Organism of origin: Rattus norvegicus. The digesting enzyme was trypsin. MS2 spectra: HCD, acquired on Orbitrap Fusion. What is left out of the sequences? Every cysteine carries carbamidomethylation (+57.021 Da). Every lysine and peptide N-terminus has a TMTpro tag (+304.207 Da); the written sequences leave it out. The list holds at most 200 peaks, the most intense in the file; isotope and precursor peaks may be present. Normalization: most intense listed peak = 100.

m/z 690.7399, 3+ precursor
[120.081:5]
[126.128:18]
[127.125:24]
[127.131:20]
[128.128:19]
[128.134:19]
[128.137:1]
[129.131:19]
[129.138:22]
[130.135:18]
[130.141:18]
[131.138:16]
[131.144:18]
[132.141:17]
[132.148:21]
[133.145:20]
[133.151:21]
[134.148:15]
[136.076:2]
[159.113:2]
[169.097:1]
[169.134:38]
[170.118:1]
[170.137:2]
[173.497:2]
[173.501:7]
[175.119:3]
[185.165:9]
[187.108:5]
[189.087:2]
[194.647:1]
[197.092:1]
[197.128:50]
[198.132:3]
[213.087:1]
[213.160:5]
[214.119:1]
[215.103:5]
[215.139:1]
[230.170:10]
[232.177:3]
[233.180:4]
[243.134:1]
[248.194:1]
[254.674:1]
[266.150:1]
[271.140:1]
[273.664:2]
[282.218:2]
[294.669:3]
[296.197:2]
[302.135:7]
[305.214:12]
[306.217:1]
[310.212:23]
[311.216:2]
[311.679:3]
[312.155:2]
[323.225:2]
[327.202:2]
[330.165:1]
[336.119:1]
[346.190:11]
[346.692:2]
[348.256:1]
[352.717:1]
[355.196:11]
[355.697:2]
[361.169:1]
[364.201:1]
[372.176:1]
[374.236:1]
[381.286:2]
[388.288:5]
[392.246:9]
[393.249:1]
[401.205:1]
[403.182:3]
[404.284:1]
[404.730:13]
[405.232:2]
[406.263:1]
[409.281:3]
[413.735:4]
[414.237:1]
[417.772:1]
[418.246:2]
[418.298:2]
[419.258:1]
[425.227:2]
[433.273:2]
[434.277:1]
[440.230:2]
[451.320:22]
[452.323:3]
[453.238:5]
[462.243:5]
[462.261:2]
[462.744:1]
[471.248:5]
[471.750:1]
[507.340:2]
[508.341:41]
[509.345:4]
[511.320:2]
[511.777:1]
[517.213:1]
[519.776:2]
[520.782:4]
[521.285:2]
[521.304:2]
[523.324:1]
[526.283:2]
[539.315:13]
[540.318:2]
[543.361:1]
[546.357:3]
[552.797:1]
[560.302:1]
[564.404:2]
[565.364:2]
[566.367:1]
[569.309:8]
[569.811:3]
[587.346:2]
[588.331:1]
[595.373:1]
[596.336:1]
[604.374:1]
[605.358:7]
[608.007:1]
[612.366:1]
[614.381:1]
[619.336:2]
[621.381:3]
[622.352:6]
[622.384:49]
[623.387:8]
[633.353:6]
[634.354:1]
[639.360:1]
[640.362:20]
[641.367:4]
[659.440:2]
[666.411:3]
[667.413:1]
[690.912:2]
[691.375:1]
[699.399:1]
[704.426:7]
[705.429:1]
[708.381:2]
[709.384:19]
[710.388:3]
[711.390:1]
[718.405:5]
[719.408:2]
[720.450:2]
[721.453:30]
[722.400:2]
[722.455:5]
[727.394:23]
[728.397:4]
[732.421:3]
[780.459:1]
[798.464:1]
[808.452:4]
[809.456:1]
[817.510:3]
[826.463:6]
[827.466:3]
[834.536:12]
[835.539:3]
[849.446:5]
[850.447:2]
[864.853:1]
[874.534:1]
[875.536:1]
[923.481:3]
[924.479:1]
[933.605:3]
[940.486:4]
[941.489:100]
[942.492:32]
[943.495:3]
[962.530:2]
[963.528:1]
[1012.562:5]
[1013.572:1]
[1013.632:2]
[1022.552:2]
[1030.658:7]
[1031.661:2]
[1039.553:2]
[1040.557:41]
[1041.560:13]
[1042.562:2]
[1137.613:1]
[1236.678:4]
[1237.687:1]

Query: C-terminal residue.
Lysine (K)

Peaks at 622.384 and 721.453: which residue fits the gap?
The residue mass of valine (V) is 99.068, which matches the gap of 99.069.

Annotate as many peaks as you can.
{"120.081": "immonium F", "126.128": "tag reporter", "127.125": "tag reporter", "127.131": "tag reporter", "128.128": "tag reporter", "128.134": "tag reporter", "128.137": "tag reporter", "129.131": "tag reporter", "129.138": "tag reporter", "130.135": "tag reporter", "130.141": "tag reporter", "131.138": "tag reporter", "131.144": "tag reporter", "132.141": "tag reporter", "132.148": "tag reporter", "133.145": "tag reporter", "133.151": "tag reporter", "134.148": "tag reporter", "159.113": "internal-SV-CO", "169.097": "internal-SV-H2O", "169.134": "internal-VP-CO", "170.137": "internal-VP-CO M+1", "185.165": "internal-VI-CO", "187.108": "internal-SV", "189.087": "internal-TS", "197.128": "internal-VP", "198.132": "internal-VP M+1", "213.160": "internal-VI", "214.119": "internal-VN", "215.103": "internal-VD", "254.674": "y2++", "271.140": "internal-VNG", "296.197": "internal-VPV", "302.135": "internal-SVD", "305.214": "tag ion", "306.217": "tag ion M+1", "310.212": "internal-PVI", "311.216": "internal-PVI M+1", "312.155": "internal-DVP", "327.202": "internal-IVN", "352.717": "y4-NH3++", "392.246": "b1", "393.249": "b1 M+1", "401.205": "internal-SVDV", "403.182": "internal-TSVD", "409.281": "internal-VPVI", "417.772": "y5++", "451.320": "y1", "452.323": "y1 M+1", "508.341": "y2", "509.345": "y2 M+1", "511.320": "a2", "521.304": "b2-H2O", "523.324": "internal-PVIVN", "539.315": "b2", "540.318": "b2 M+1", "565.364": "y8++", "604.374": "y3-H2O", "605.358": "y3-NH3", "612.366": "a3", "622.352": "b3-H2O", "622.384": "y3", "623.387": "y3 M+1", "640.362": "b3", "641.367": "b3 M+1", "699.399": "a4", "704.426": "y4-NH3", "705.429": "y4-NH3 M+1", "709.384": "b4-H2O", "710.388": "b4-H2O M+1", "711.390": "b4-H2O M+2", "721.453": "y4", "722.455": "y4 M+1", "727.394": "b4", "728.397": "b4 M+1", "798.464": "a5", "808.452": "b5-H2O", "809.456": "b5-H2O M+1", "817.510": "y5-NH3", "826.463": "b5", "827.466": "b5 M+1", "834.536": "y5", "835.539": "y5 M+1", "923.481": "b6-H2O", "924.479": "b6-H2O M+1", "933.605": "y6", "941.489": "b6", "942.492": "b6 M+1", "943.495": "b6 M+2", "1012.562": "a7", "1013.572": "a7 M+1", "1013.632": "y7-NH3", "1022.552": "b7-H2O", "1030.658": "y7", "1031.661": "y7 M+1", "1040.557": "b7", "1041.560": "b7 M+1", "1042.562": "b7 M+2", "1137.613": "b8", "1236.678": "b9", "1237.687": "b9 M+1"}

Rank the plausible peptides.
{"SFTSVDVPVIVNGK": "firm"}